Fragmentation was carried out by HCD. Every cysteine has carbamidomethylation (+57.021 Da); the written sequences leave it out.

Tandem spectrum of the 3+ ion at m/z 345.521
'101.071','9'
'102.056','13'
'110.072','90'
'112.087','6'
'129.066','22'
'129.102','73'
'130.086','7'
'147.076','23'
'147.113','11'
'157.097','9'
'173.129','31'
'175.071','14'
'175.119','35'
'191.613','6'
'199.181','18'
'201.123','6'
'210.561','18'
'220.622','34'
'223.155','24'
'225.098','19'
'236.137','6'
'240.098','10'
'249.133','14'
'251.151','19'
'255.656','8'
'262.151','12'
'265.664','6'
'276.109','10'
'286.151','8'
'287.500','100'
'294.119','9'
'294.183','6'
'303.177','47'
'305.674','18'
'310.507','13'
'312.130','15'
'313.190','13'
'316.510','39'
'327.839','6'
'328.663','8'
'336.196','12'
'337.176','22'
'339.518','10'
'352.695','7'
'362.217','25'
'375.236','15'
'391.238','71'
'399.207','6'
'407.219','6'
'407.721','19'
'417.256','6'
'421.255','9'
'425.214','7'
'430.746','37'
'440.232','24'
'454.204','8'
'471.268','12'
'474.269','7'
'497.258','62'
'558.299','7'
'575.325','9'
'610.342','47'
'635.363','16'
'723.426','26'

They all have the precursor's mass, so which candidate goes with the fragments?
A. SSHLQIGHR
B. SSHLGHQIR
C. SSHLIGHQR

Option C. The counts of b and y ions that match are 10 for A, 10 for B and 14 for C.

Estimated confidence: 99%
Labelled peaks:
- imm. Q, 101.071
- imm. H, 110.072
- imm. R-NH3, 112.087
- a2, 147.076
- b2, 175.071
- y1, 175.119
- y3++, 220.622
- int(HL-CO), 223.155
- int(SH), 225.098
- y4++, 249.133
- int(HL), 251.151
- y2-NH3, 286.151
- y7+++, 287.500
- b3-H2O, 294.119
- y2, 303.177
- y5++, 305.674
- b3, 312.130
- y8+++, 316.510
- precursor-H2O+++, 339.518
- y6++, 362.217
- int(HLIG), 421.255
- b4, 425.214
- y7++, 430.746
- y3, 440.232
- y4, 497.258
- y5, 610.342
- y6, 723.426